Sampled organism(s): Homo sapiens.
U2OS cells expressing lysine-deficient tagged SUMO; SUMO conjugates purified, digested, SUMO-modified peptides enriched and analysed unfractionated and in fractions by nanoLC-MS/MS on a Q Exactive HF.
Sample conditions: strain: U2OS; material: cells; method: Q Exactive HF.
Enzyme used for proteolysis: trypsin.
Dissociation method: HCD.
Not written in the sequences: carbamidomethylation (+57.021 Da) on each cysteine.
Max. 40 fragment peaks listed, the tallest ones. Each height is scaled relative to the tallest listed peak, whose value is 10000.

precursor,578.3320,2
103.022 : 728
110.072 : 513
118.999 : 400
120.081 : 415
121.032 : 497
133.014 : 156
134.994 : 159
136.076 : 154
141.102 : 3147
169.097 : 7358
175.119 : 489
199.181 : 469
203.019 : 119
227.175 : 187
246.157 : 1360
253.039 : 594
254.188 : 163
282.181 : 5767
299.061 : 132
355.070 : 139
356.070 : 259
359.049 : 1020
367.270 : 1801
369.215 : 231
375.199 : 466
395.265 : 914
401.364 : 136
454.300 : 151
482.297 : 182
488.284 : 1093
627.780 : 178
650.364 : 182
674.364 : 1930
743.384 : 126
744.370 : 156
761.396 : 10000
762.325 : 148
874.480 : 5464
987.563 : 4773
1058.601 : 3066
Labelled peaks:
  175.12 y(1) +R
  246.16 y(2) +A
  375.20 y(3) +E
  488.28 y(4) +L
  674.36 y(5) +W
  761.40 y(6) +S
  874.48 y(7) +I
  987.56 y(8) +L
  1058.60 y(9) +A
  169.10 b(2) +PA
  282.18 b(3) +L
  395.27 b(4) +I
  482.30 b(5) +S
  743.38 y(6)-18
  744.37 y(6)-17
  650.36 b(6)-18
  141.10 a(2)
  254.19 a(3)
  367.27 a(4)
  454.30 a(5)
  199.18 internal LI-28
  227.18 internal LI
Rank 1: PALISWLEAR
Confidence in the match: 0.99
PTMs: none | Molecular formula: C54H86N14O14 | Monoisotopic mass: 1154.6448 Da | Explained intensity: 89% | Protein match: Zinc finger protein 445 (ZNF445, P59923) | Measured neutral mass: 1154.649 Da | Residues whose order the peaks leave open: none